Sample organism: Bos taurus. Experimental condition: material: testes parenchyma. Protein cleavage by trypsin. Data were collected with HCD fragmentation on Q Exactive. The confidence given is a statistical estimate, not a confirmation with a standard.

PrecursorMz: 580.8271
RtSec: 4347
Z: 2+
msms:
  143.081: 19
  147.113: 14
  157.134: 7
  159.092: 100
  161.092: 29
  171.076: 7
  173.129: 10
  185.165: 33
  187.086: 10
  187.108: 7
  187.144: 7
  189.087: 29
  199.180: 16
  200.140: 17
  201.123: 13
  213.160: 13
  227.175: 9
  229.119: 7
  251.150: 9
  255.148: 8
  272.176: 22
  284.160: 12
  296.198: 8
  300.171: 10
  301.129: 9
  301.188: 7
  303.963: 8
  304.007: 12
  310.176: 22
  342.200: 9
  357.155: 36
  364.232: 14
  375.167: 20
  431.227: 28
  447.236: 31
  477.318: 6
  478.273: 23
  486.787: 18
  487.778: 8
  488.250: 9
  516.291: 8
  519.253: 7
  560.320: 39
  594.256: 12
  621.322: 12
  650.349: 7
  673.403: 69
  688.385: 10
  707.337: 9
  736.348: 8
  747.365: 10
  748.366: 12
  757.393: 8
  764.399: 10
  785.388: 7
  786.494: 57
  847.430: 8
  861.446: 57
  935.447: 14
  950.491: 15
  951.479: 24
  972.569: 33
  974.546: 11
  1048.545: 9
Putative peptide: STWLILHYK, very strong
PTMs: none; Error: +0.6 ppm; Bond coverage: 7 of 8; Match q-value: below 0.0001; Order not shown by the fragments: S1-T2
Ions assigned:
mz,ion
147.113,y1
159.092,imm. W
161.092,a2
171.076,b2-H2O
189.087,b2
251.150,internal-LH
272.176,internal-WL-CO
300.171,internal-WL
301.129,internal-HY
310.176,y2
357.155,b3-H2O
364.232,internal-ILH
375.167,b3
447.236,y3
477.318,internal-LILH
478.273,y7-NH3++
486.787,y7++
488.250,b4
560.320,y4
673.403,y5
786.494,y6
972.569,y7
Looks chimeric with: ILDILGETC[Carbamidomethyl]K (2+), giving b2 227.175, b3 342.200, y5 594.256, y6 707.337, y8 935.447